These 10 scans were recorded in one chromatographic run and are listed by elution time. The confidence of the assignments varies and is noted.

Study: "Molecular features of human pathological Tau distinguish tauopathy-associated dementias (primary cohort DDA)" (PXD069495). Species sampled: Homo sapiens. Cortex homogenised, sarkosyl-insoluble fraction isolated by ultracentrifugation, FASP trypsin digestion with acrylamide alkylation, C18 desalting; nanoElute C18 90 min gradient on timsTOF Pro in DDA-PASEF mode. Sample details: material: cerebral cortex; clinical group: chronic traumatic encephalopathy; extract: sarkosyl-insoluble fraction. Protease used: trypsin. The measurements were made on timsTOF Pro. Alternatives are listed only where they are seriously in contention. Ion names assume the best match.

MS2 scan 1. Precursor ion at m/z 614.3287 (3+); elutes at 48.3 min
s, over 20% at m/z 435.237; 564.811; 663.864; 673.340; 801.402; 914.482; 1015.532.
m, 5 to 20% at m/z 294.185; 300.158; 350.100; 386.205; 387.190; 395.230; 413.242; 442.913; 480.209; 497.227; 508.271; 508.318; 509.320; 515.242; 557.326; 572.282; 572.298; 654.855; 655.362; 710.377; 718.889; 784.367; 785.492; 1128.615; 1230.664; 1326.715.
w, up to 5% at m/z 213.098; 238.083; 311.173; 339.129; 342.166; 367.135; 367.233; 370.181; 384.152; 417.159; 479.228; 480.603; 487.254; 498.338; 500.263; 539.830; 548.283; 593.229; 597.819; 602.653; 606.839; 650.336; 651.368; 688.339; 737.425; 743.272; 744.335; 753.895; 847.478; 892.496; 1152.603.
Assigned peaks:
663.864 y11^2
801.402 y6
435.237 y3
673.340 y5
1015.532 y8
914.482 y7
564.811 y9^2
718.889 y12-H2O^2
572.298 y4
387.190 b4
413.242 internal-PTLT
1128.615 y9
655.362 y11-H2O^2 M+1
654.855 y11-H2O^2
508.271 y8^2
1326.715 y11
300.158 b3
784.367 y6-NH3
515.242 b5
497.227 b5-H2O
487.254 a5
Proposed peptide: GELSQPTLTIQTHPYR (0.99)
Measured neutral mass: 1839.964 Da

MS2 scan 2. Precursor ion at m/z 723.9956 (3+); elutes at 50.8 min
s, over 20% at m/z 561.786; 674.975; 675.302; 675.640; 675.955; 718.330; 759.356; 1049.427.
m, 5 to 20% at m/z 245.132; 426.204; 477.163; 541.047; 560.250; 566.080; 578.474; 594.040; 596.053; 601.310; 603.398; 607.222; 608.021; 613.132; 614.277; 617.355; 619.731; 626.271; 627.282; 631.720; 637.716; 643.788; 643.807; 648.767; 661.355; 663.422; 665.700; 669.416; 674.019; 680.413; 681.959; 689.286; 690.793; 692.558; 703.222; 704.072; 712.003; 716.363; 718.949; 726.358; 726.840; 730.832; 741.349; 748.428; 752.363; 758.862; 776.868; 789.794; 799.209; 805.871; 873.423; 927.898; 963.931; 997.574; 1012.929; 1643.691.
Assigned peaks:
674.975 y18^3
561.786 y10^2
718.330 precursor-NH3^3
741.349 y13^2
927.898 y16^2
689.286 b6
560.250 b5
426.204 y7^2
805.871 y14^2
245.132 b2
Proposed peptide: FPAEDEFPDLSAHNNHMAK (0.90)
Measured neutral mass: 2168.965 Da

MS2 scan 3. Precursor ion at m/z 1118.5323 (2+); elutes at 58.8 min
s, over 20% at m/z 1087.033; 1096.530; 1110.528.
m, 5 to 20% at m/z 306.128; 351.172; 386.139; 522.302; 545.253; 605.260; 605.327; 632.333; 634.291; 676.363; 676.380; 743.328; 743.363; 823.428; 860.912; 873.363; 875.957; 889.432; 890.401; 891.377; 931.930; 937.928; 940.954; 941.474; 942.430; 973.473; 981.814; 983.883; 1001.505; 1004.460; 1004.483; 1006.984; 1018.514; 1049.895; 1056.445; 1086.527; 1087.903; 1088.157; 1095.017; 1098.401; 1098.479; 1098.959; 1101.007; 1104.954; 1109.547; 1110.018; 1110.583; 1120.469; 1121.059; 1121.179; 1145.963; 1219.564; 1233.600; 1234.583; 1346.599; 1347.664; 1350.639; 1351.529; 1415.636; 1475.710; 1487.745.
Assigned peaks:
676.363 y6
1004.483 y18^2
1109.547 precursor-H2O^2
1475.710 y13-H2O
1233.600 y11
743.363 b7
890.401 b8
873.363 b8-NH3
889.432 y16^2
860.912 y15^2
823.428 y7
1219.564 b11
605.327 y5
1110.018 precursor-NH3^2
Proposed peptide: LDETGNLM[Oxidation]ISEGHFASETIR (0.99)
Measured neutral mass: 2235.050 Da

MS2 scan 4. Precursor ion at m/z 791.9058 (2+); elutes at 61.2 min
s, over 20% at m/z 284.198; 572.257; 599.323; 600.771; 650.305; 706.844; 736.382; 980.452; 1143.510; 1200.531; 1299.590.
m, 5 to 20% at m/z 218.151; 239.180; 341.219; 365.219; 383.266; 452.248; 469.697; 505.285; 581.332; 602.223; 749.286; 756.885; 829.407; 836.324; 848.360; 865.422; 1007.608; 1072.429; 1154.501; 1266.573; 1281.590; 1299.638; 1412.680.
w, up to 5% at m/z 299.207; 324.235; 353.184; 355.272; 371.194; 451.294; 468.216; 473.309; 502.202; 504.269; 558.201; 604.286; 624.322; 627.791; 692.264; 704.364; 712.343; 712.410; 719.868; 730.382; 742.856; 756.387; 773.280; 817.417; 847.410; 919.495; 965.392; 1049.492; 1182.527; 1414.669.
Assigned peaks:
1200.531 y10
706.844 y12^2
650.305 y11^2
284.198 b3
600.771 y10^2
1299.590 y11
736.382 y6
980.452 y8
1143.510 y9
599.323 y5
572.257 y9^2
865.422 y7
452.248 y4
365.219 y3
1412.680 y12
383.266 b4
1281.590 y11-H2O
218.151 y2
829.407 b8-H2O
355.272 a4
756.387 y13^2
1182.527 y10-H2O
847.410 b8
Proposed peptide: AVLVGYDEHFSFAK (0.99)
Measured neutral mass: 1581.797 Da

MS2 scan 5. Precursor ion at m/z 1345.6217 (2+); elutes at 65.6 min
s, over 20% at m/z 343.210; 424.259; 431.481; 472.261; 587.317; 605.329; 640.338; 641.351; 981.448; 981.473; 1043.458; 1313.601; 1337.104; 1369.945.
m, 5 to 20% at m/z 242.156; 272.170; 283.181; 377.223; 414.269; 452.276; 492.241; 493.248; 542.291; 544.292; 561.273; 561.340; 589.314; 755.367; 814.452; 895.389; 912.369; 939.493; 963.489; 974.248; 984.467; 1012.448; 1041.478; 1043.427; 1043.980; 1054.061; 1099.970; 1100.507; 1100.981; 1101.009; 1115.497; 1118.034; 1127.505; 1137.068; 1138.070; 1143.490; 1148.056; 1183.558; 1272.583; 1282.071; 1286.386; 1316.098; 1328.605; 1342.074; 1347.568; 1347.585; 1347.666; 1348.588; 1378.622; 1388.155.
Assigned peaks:
640.338 y6
587.317 b6-H2O
605.329 b6
343.210 y3
1043.458 y21^2
1337.104 precursor-NH3^2
981.473 y9
1313.601 y13
1143.490 y23^2
1272.583 y25-H2O^2
272.170 y2
492.241 b5
755.367 y7
Proposed peptide: GAIYSIPIM[Oxidation]EDGGGGSSTPEDPAEAPR (0.90)
Measured neutral mass: 2689.229 Da

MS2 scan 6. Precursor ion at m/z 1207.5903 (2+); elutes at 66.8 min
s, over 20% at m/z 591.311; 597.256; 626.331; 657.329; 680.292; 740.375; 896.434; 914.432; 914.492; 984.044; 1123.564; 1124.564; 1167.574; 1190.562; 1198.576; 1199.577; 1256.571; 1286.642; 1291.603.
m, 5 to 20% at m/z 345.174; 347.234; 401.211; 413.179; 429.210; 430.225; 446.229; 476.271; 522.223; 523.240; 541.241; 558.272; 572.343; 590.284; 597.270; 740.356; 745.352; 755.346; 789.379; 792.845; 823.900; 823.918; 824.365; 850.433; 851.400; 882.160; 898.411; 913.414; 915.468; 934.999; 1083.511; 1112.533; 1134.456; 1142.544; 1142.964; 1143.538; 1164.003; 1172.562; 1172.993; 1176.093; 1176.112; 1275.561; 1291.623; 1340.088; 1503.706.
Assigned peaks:
1124.564 y11 M+1
1123.564 y11
1198.576 precursor-H2O^2
896.434 b8-NH3
597.256 b6-NH3
1291.603 b11
1286.642 y12
429.210 b4
401.211 a4
347.234 y3
1143.538 y21^2
345.174 internal-LSSG
913.414 y9
Proposed peptide: QQATQGWINTYPLSSGM[Oxidation]STISK (0.90)
Measured neutral mass: 2413.166 Da

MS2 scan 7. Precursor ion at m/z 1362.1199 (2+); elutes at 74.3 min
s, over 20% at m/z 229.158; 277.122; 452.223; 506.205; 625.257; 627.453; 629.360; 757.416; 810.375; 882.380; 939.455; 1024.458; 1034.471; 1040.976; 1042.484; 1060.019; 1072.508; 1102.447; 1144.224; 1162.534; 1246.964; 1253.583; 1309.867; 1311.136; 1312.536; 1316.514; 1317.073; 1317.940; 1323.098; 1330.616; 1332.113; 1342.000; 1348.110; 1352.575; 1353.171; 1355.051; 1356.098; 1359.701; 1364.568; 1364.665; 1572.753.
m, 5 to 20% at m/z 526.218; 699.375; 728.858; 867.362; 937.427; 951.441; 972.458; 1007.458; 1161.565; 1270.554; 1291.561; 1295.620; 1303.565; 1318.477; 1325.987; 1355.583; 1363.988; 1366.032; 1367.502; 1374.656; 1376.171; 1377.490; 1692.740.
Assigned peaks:
1042.484 b9
1034.471 y8
1024.458 b9-H2O
1162.534 y9
1270.554 b11
937.427 y7
Proposed peptide: FGFSSC[Propionamide]TLQVEQYQPEM[Oxidation]AQC[Propionamide]LR (0.60); else something unlisted (0.40)
Measured neutral mass: 2722.225 Da

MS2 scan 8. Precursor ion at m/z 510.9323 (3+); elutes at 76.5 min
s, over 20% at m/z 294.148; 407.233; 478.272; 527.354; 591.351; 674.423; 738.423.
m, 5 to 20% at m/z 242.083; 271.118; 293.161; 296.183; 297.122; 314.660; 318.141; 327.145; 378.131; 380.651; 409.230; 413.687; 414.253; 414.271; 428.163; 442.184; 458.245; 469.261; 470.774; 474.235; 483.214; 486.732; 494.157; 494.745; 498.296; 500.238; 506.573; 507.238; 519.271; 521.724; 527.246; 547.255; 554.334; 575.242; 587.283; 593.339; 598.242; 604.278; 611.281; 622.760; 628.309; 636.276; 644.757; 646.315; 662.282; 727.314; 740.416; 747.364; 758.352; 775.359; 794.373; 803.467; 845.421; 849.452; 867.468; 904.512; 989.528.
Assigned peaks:
478.272 y4
674.423 y6-CH4SO
591.351 y5
527.354 y5-CH4SO
407.233 y3
738.423 y6
294.148 y2
414.271 y4-CH4SO
775.359 b7-H2O
458.245 b4-H2O
867.468 y7
803.467 y7-CH4SO
646.315 b6-H2O
849.452 y7-H2O
904.512 y8-CH4SO
519.271 y9-H2O^2
296.183 y5^2
Proposed peptide: FQSISTEFLALM[Oxidation]K (0.99)
Measured neutral mass: 1529.775 Da

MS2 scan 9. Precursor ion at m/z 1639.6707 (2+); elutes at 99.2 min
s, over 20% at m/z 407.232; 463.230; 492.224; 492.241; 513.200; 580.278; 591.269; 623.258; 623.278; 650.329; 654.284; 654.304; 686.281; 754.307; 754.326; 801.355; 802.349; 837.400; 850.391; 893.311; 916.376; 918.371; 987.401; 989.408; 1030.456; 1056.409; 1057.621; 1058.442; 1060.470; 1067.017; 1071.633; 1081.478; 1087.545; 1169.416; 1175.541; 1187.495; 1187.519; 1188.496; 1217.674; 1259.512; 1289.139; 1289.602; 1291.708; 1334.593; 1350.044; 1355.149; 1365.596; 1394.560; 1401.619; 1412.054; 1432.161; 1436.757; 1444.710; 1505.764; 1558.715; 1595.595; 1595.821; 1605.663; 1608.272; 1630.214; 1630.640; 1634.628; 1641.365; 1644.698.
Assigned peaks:
916.376 b7
1058.442 b9
754.307 y6
1394.560 y23^2
1644.698 b14
801.355 b6
492.224 y4
1030.456 y8
1630.640 precursor-H2O^2
654.284 b5
623.278 y5
987.401 b8
1187.495 b10
Proposed peptide: AQQYYFDAAEAEAWMSEQELYMMSEEK (0.90)
Measured neutral mass: 3277.327 Da

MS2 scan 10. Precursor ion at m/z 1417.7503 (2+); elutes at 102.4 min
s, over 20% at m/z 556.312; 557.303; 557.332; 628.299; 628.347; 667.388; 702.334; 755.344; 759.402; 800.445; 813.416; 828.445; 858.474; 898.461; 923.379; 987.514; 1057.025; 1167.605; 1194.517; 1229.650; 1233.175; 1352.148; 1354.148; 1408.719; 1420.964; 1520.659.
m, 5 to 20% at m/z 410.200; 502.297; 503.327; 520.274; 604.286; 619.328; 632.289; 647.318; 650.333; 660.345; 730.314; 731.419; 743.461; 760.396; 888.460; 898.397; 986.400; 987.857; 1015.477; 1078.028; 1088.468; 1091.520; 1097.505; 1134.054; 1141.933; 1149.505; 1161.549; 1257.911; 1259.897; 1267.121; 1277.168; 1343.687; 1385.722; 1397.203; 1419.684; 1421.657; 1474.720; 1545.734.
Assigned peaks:
987.514 b10
759.402 b8
858.474 b9
898.461 y8
502.297 b5
Proposed peptide: IVAFADAAVEPIDFPIAPVYAASM[Oxidation]VLK (0.60); else something unlisted (0.40)
Measured neutral mass: 2833.486 Da